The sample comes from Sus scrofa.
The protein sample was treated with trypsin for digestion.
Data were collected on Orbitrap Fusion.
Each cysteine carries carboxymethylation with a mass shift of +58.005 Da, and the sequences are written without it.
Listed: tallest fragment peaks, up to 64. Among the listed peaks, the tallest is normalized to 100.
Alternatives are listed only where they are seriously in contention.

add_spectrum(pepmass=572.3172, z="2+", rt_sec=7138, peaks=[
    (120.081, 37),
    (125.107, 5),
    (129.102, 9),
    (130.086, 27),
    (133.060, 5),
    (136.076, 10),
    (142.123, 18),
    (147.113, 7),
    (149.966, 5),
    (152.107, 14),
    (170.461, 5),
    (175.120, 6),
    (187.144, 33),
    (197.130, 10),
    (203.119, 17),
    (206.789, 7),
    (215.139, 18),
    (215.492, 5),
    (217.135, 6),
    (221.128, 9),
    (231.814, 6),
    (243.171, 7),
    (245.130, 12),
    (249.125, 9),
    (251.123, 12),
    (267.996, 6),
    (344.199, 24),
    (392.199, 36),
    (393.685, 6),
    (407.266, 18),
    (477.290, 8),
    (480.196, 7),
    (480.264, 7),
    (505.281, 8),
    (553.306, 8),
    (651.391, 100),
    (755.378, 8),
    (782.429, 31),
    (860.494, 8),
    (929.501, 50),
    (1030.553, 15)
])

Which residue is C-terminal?
The residue is lysine (K).

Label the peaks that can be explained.
147.11	y1
407.27	y3
651.39	y5
782.43	y6
929.50	y7
1030.55	y8
215.14	b2
129.10	y1-18
130.09	y1-17
243.17	y2-17
197.13	b2-18
344.20	b3-18
187.14	a2
217.14	internal PF-28
221.13	internal TF-28
245.13	internal PF
249.13	internal TF
392.20	internal PFF
505.28	internal PFFL
120.08	immonium F

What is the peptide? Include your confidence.
LTFMPFFLK (confidence 99%)

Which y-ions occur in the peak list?
y1, y3, y5, y6, y7 and y8.

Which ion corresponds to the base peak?
For m/z 651.391, the assignment is y5: the last 5 residues (PFFLK), charge 1+.

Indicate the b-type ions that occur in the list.
b2.

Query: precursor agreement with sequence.
0.0 ppm, based on a calculated m/z of 572.3172.